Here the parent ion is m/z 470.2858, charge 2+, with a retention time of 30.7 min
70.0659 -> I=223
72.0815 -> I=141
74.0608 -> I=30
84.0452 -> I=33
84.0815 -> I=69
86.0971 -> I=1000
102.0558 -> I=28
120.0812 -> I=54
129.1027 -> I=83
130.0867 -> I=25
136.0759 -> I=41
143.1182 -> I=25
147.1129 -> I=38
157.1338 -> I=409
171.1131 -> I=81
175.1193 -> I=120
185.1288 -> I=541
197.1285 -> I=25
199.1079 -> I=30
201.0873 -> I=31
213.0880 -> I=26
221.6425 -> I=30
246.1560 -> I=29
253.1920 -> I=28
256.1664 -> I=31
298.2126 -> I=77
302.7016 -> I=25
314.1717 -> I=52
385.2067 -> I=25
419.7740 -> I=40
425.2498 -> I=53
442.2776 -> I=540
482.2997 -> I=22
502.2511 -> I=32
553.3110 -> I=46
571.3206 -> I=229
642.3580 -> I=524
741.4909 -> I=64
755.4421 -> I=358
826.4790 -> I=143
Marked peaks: 86.0971 = immonium L/I, 185.1288 = b2+, 442.2776 = y4+, 642.3580 = y6+, 157.1338 = a2+, 755.4421 = y7+, 571.3206 = y5+, 70.0659 = immonium P, 826.4790 = y8+, 72.0815 = immonium V, 175.1193 = y1+, 171.1131 = internal-VA, 298.2126 = b3+, 425.2498 = y4-NH3+, 314.1717 = internal-LAE, 553.3110 = y5-H2O+, 84.0452 = immonium E-H2O, 256.1664 = internal-ALA, 201.0873 = internal-AE, 221.6425 = y4++, 246.1560 = y2+, 102.0558 = immonium E, 385.2067 = internal-ALAE, 197.1285 = internal-PV, 143.1182 = internal-VA-CO
Proposed peptides:
1. LALAEPVAR [almost certain]
Modified residues: none
Mass error: +2.3 ppm
Bond coverage: 7 of 8
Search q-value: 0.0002

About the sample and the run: Derived from Burkholderia sp. H5.7(2011). Sample details: strain: SRS-46; genome: SAMN08567954; material: cells; treatment: untreated (no uranium); dose: 0 µM uranium; time: 1 day; medium: 4 M medium with 0.04% yeast extract. Proteins were cut into peptides with trypsin. The instrument used was Q Exactive.